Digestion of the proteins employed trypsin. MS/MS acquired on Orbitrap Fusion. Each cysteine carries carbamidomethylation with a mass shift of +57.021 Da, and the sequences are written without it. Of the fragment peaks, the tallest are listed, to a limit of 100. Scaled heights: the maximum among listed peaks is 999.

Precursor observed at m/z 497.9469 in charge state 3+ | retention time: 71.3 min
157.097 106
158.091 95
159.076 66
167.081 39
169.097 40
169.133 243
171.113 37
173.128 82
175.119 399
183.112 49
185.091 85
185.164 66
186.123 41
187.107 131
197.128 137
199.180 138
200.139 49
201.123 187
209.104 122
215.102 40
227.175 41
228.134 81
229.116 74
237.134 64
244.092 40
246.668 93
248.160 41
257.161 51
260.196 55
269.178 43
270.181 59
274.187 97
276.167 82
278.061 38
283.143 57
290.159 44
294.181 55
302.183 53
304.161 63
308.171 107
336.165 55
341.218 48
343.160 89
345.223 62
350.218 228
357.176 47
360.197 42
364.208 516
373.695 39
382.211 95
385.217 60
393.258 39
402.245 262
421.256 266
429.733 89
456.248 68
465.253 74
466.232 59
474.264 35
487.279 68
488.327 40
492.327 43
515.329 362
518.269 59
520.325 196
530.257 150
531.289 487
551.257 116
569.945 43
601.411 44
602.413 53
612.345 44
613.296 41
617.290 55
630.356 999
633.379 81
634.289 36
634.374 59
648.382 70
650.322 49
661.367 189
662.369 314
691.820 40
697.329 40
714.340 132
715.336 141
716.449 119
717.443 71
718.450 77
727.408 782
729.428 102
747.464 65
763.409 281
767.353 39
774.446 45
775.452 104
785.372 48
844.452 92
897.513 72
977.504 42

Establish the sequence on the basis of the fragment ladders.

Neutral mass 1490.819 Da (precursor m/z 497.9469, 3+).

y series read C-terminus first; origin at water plus a proton (19.018):
y1 175.119: +156.101 = R
y2 274.187: +99.068 = V
y3 402.245: +128.058 = Q
y4 515.329: +113.084 = L/I
y5 630.356: +115.027 = D
y6 729.428: +99.072 = V
y7 844.452: +115.024 = D
MH+ exceeds the last y ion by 647.37, corresponding to a gap of unknown composition

b ladder, starting at 1.007 for a proton, read from the N-terminus:
b 350.218: +349.211 = a gap of unknown composition
b 421.256: +71.038 = A
b 520.325: +99.069 = V
b 648.382: +128.057 = Q
b 763.409: +115.027 = D
b 977.504: +214.095 = maybe D + V; order not shown

The steps fix (349.211 Da)AVQDVDLQVR, where a mass stands for residues that they leave open. L is written for L/I.

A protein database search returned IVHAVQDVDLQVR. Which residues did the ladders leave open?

349.211: IVH, 349.211 by calculation
Whole peptide: calculated 1490.821 Da, measured 1490.819.

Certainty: 0.99
Interpreted peaks:
- 175.119: y1 +R
- 274.187: y2 +V
- 402.245: y3 +Q
- 515.329: y4 +L
- 630.356: y5 +D
- 729.428: y6 +V
- 844.452: y7 +D
- 350.218: b3 +IVH
- 421.256: b4 +A
- 520.325: b5 +V
- 648.382: b6 +Q
- 763.409: b7 +D
- 382.211: b7++
- 977.504: b9 +VD
- 158.091: y1-NH3
- 257.161: y2-NH3
- 385.217: y3-NH3
- 612.345: y5-H2O
- 373.695: b7-NH3++
- 185.164: a2
- 393.258: a4
- 492.327: a5
- 308.171: VHA internal
- 341.218: LQV internal
- 343.160: VQD internal
- 357.176: DLQ internal
- 456.248: VDLQ internal
Probably mixed in: VGLPVGEVAR [z=2] - b2 157.097, b3 270.181, y3 345.223, y4 474.264, y5 531.289, y7 727.408, y9 897.513